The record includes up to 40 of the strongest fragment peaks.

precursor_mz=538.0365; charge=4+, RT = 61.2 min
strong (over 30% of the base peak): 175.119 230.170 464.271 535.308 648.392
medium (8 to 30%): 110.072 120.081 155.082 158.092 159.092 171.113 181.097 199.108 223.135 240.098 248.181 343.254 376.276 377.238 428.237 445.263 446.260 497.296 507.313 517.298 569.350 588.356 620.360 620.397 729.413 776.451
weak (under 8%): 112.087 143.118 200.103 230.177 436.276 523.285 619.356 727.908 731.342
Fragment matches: 175.119 (y1), 445.263 (y3), 223.135 (y3^2), 377.238 (b1), 464.271 (b2), 535.308 (b3), 648.392 (b4), 776.451 (b5), 158.092 (y1-NH3), 428.237 (y3-NH3), 731.342 (y6-NH3), 446.260 (b2-H2O), 517.298 (b3-H2O), 436.276 (a2), 507.313 (a3), 620.397 (a4), 143.118 (int. AV-CO), 171.113 (int. AV), 181.097 (int. PT-H2O), 199.108 (int. PT), 200.103 (int. QA), 112.087 (imm(R-NH3)), 120.081 (imm(F)), 230.170 (cleaved tag)
Ranked matches:
  (+229.16)-FSALQQAVPTESTDNRR	high, 90%
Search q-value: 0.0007 | From protein: Eukaryotic translation initiation factor 4 gamma 1 (EIF4G1, Q04637) | Location: 1123-1139 | Observed mass: 2148.117 Da | Order not fixed by the main ion series: Q6-D14, N15-R16

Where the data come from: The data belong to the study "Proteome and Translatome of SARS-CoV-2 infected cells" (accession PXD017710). In terms of species, the sample is from Homo sapiens. Methanol/chloroform precipitation, urea lysis, LysC/trypsin digestion, C18 SepPak desalting, TMT labelling, pooling, high-pH reversed-phase fractionation (8 fractions); Q Exactive HF. Experimental condition: run type: fraction series; material: cells; fraction: 5. Peptides were produced with trypsin as the protease. Acquired on Q Exactive HF with HCD.